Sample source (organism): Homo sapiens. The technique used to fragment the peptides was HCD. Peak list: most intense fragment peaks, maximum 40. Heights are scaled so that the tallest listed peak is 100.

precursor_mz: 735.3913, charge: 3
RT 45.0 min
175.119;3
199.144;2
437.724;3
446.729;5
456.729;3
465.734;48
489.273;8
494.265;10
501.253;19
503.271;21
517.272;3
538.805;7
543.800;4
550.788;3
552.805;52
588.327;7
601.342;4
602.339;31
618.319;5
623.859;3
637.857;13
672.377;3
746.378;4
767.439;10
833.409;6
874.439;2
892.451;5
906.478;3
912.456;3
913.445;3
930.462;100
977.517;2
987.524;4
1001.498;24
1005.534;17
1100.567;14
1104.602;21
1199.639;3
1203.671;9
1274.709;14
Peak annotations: 930.462 = y8 | 552.805 = b11^2 | 465.734 = y8^2 | 602.339 = b12^2 | 1001.498 = y9 | 1104.602 = b11 | 503.271 = b10^2 | 501.253 = y9^2 | 1005.534 = b10 | 1100.567 = y10 | 1274.709 = b13 | 637.857 = b13^2 | 494.265 = b10-H2O^2 | 1203.671 = b12 | 833.409 = y7 | 618.319 = y5 | 446.729 = b9^2 | 892.451 = b9 | 987.524 = b10-H2O | 543.800 = b11-H2O^2 | 746.378 = y6 | 601.342 = b6-H2O | 912.456 = y17^2 | 175.119 = y1 | 517.272 = y4 | 550.788 = y10^2 | 437.724 = b9-H2O^2 | 456.729 = y8-H2O^2 | 1199.639 = y11 | 874.439 = b9-H2O | 199.144 = int(VV)
Shortlist:
#1 PLGIHTGESIVVAPSQTLNDR (prob. 99%)
Modified residues: none; Molecular formula: C95H158N28O32; Monoisotopic mass: 2203.1597 Da; Bond coverage: 11 of 20; Observed mass: 2203.152 Da; Order taken from the database: P1-I4, H5-S9, L18-D20